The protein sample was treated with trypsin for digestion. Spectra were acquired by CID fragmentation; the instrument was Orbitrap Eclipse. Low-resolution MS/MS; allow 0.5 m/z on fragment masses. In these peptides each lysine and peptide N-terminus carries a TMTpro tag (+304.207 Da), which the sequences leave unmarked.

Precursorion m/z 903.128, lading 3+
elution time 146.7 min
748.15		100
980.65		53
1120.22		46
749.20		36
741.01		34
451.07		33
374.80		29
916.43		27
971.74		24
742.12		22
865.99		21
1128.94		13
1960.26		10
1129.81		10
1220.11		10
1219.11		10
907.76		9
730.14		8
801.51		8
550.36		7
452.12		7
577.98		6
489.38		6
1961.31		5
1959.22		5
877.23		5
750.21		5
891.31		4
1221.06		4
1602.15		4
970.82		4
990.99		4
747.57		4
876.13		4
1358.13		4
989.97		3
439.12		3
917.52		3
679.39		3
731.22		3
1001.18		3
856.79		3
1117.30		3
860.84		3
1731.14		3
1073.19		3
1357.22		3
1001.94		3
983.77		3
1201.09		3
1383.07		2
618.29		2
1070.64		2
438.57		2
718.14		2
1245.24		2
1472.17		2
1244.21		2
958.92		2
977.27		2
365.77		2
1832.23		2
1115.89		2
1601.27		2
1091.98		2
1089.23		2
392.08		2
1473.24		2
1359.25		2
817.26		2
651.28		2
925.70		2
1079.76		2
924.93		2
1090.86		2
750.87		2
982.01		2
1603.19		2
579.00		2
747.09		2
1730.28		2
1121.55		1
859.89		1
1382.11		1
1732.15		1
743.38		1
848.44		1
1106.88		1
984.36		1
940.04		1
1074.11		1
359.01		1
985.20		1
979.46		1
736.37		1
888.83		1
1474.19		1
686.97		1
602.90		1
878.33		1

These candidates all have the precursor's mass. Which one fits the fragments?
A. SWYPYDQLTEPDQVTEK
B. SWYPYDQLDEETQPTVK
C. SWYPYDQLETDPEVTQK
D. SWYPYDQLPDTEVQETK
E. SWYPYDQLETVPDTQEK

B, that is, SWYPYDQLDEETQPTVK. Compare the matched b and y ions: 9 for A, 22 for B, 10 for C, 8 for D and 10 for E.

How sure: 0.99
Matched peaks:
451.07,y1
748.15,y4
374.80,y4^2+
876.13,y5
438.57,y5^2+
977.27,y6
618.29,y8^2+
983.77,y14^2+
392.08,b1
577.98,b2
741.01,b3
1001.18,b5
1244.21,b7
679.39,b8^2+
865.99,b11^2+
916.43,b12^2+
980.65,b13^2+
1128.94,b16^2+
730.14,y4-18
856.79,b11-18^2+
1120.22,b16-18^2+
907.76,b12-18^2+ or b12-17^2+
971.74,b13-18^2+ or b13-17^2+
452.12,y1 isotope
579.00,b2 isotope
749.20,y4 isotope